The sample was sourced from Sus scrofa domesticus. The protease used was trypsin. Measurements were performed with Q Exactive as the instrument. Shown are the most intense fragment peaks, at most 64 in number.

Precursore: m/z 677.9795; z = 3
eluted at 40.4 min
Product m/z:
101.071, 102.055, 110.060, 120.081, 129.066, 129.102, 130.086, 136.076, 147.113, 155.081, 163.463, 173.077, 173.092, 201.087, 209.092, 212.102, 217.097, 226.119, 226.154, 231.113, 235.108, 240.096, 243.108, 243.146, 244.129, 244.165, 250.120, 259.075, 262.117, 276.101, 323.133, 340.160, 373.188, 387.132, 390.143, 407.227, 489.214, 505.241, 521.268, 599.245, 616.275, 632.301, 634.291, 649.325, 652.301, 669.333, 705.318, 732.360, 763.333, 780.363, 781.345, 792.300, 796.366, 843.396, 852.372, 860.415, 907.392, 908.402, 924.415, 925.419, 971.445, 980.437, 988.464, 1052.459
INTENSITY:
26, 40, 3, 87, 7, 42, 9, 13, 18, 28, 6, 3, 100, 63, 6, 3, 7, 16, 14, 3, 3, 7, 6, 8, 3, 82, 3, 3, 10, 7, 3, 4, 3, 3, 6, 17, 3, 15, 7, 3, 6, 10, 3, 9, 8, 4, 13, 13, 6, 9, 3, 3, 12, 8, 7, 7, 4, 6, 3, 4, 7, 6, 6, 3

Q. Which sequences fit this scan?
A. AEFNKDFQQQM(+15.99)QNYPK
Match confidence: 99%
Not ruled out: none found

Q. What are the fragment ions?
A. 147.113: y(1), 244.165: y(2), 407.227: y(3), 521.268: y(4), 649.325: y(5), 796.366: y(6), 924.415: y(7), 201.087: b(2), 705.318: b(6), 852.372: b(7), 980.437: b(8), 129.102: y(1)-18, 130.086: y(1)-17, 226.154: y(2)-18, 632.301: y(5)-17, 732.360: y(6)-64, 907.392: y(7)-17, 173.092: a(2), 243.108: internal-QN, 243.146: internal-NK, 244.129: internal-KD, 262.117: internal-FN, 276.101: internal-QM(+15.99), 390.143: internal-M(+15.99)QN, 505.241: internal-FNKD, 101.071: Imm-Q, 102.055: Imm-E, 120.081: Imm-F, 136.076: Imm-Y, 925.419: y(7)+i

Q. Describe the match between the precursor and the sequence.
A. Compared with the calculated m/z (677.9792), the error amounts to +0.5 ppm.